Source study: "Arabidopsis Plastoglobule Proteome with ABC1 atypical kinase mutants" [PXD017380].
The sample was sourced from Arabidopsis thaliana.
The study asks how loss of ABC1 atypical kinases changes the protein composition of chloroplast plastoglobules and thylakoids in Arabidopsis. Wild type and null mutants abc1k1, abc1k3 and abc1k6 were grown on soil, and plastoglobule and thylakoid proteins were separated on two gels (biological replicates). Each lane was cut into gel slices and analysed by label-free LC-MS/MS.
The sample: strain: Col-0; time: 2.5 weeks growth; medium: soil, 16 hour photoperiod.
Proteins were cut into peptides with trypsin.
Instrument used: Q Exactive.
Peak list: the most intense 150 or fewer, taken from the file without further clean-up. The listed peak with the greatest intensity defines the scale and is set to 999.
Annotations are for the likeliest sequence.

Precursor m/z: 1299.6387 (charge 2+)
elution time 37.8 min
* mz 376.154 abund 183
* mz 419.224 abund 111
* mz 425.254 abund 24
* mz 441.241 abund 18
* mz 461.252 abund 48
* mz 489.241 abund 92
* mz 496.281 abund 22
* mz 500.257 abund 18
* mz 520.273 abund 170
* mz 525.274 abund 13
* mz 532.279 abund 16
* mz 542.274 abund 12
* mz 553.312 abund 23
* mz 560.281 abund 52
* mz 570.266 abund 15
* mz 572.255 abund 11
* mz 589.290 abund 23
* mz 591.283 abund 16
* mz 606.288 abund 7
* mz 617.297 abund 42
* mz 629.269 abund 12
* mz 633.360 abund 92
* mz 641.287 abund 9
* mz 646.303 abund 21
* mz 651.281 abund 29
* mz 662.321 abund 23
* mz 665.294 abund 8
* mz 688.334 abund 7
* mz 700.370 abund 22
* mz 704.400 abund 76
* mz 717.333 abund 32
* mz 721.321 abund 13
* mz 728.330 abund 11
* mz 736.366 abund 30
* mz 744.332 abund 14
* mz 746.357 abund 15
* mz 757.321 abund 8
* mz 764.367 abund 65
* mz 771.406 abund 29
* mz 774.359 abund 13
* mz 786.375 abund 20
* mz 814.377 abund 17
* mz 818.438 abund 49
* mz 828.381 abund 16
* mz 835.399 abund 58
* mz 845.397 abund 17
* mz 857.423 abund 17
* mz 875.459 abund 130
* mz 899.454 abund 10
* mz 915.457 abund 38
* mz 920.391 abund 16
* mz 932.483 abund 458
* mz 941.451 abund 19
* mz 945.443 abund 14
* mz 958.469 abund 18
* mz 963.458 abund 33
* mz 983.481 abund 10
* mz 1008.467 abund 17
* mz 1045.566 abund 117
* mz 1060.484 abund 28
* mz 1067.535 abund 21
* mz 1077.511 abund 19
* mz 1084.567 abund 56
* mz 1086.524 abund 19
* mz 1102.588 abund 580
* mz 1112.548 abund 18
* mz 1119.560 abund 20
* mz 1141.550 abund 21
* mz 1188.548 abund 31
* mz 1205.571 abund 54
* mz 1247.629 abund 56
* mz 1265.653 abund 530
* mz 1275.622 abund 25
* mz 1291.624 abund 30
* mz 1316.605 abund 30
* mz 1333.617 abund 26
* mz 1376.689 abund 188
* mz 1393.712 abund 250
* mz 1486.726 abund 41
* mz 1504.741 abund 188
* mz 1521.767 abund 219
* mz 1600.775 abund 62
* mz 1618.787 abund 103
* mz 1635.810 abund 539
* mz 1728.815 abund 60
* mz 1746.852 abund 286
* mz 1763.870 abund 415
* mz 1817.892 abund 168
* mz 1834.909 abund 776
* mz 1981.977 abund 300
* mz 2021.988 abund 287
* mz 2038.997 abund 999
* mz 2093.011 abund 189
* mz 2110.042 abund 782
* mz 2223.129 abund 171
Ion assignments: b(3) (376.154) | y(4) (419.224) | b(4) (489.241) | b(5)-CH4SO (496.281) | y(5) (520.273) | a(5) (532.279) | b(5) (560.281) | b(6) (617.297) | y(6) (633.360) | b(7)-CH4SO (700.370) | y(7) (704.400) | a(7) (736.366) | b(7)-H2O (746.357) | b(7) (764.367) | b(8)-CH4SO (771.406) | y(8) (818.438) | b(8) (835.399) | y(9) (875.459) | y(10)-NH3 (915.457) | y(10) (932.483) | b(9)-H2O (945.443) | b(9) (963.458) | y(11) (1045.566) | b(10)-NH3 (1060.484) | b(10) (1077.511) | y(12)-H2O (1084.567) | y(12) (1102.588) | b(11)-NH3 (1188.548) | b(11) (1205.571) | y(13)-H2O (1247.629) | y(13) (1265.653) | b(12)-NH3 (1316.605) | b(12) (1333.617) | y(14)-NH3 (1376.689) | y(14) (1393.712) | y(15)-NH3 (1504.741) | y(15) (1521.767) | y(16)-NH3 (1618.787) | y(16) (1635.810) | y(17)-NH3 (1746.852) | y(17) (1763.870) | y(18)-NH3 (1817.892) | y(18) (1834.909) | y(19) (1981.977) | y(20)-NH3 (2021.988) | y(20) (2038.997) | y(21)-NH3 (2093.011) | y(21) (2110.042) | y(22) (2223.129)
Shortlist:
1. M[Oxidation]VEIAGFAQNQQYGLGGNALTSGQK, 99%
Molecular formula: C111H176N32O38S | Calculated monoisotopic mass: 2597.2544 Da | Mass error: +3.2 ppm | Matched intensity: 91% | Bond coverage: 19 of 24 | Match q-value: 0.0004 | Order not shown by the fragments: M1-E3, S22-K25